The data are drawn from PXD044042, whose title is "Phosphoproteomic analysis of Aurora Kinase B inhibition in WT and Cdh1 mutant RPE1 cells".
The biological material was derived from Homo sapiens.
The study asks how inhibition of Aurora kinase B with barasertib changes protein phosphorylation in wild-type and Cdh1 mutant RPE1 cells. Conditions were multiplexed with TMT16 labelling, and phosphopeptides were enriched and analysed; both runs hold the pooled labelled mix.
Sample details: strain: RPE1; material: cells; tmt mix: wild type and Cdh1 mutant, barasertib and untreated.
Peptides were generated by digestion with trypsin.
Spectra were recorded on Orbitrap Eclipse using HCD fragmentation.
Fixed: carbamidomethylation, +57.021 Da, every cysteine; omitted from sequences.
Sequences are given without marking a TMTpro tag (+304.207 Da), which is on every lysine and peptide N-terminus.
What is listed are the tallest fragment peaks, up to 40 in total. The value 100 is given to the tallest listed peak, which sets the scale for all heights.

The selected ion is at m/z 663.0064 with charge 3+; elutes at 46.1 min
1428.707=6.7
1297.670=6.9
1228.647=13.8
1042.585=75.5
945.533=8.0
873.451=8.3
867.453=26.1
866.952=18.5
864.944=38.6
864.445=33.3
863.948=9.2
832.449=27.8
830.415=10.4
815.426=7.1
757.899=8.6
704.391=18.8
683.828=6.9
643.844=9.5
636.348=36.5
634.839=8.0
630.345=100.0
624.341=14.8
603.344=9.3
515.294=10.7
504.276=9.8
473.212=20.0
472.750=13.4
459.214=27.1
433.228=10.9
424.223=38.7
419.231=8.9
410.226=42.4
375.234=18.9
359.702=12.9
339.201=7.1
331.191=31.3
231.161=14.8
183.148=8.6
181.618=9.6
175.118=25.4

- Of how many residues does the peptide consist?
  The peptide is 14 residues long.

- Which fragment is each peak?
  y1 (175.118); y3 (375.234); y4 (504.276); y5 (603.344); y6 (704.391); y7 (832.449); y8 (945.533); y9 (1042.585); y11 (1228.647); b1^2 (231.161); b5^2 (473.212); y7-NH3 (815.426); y12-H3PO4 (1297.670); y13-H3PO4 (1428.707); b3-H3PO4^2 (331.191); b4-H3PO4^2 (359.702); b5-H3PO4^2 (424.223); b6-H3PO4^2 (472.750); b9-H3PO4^2 (643.844); b9-H2O^2 (683.828); b11-H3PO4^2 (757.899); p-H3PO4^3 (630.345); internal PIQ (339.201)

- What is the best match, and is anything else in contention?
  RMS[+79.9663]GEPIQTVESIR, very high

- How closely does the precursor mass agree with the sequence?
  The calculated m/z equals 663.0049; accordingly, the error equals +2.2 ppm.

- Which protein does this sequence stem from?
  Regulation of nuclear pre-mRNA domain-containing protein 2 (RPRD2, Q5VT52), residues 1097 to 1110.